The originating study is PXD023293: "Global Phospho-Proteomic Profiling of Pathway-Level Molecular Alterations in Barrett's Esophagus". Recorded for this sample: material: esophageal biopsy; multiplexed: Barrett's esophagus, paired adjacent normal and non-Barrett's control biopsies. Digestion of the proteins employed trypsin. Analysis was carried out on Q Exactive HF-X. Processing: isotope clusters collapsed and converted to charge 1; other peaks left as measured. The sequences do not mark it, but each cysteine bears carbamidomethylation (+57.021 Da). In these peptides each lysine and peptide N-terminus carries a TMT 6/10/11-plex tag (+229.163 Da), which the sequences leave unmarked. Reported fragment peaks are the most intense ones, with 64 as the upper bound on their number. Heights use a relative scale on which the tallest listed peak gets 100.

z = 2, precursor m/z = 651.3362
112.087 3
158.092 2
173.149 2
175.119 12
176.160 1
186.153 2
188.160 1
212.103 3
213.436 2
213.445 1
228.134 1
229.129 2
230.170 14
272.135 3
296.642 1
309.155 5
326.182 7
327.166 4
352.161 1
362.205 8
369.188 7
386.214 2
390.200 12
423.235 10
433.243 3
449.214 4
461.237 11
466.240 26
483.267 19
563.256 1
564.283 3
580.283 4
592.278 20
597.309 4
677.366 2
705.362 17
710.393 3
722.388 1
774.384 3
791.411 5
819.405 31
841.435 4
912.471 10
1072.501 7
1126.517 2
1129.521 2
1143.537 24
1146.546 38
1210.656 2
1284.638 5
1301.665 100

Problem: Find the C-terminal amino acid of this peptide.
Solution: Arginine (R).

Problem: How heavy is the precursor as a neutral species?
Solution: With 1.00728 as the proton mass, (m/z − 1.00728) × 2 = 1300.658 Da.

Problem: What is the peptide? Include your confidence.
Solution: CAMLNPPNR
Posterior probability: 0.99

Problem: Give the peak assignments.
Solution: y1 +R = 175.119; y3 +PN = 386.214; y4 +P = 483.267; y5 +N = 597.309; y6 +L = 710.393; y7 +M = 841.435; y8 +A = 912.471; b1 +C = 390.200; b2 +A = 461.237; b3 +M = 592.278; b4 +L = 705.362; b5 +N = 819.405; y1-NH3 = 158.092; y2-NH3 = 272.135; y3-NH3 = 369.188; y4-NH3 = 466.240; y5-NH3 = 580.283; a1 = 362.205; a2 = 433.243; a3 = 564.283; a4 = 677.366; a5 = 791.411; precursor = 1301.665; internal NP = 212.103; internal LN = 228.134; internal NPP = 309.155; R-NH3 immonium = 112.087; tag ion = 230.170

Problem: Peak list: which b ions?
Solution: b1, b2, b3, b4 and b5.

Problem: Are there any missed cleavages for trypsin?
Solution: None.

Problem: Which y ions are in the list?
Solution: y1, y3, y4, y5, y6, y7 and y8.

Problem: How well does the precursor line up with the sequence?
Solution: The error is -0.3 ppm relative to the theoretical m/z of 651.3364.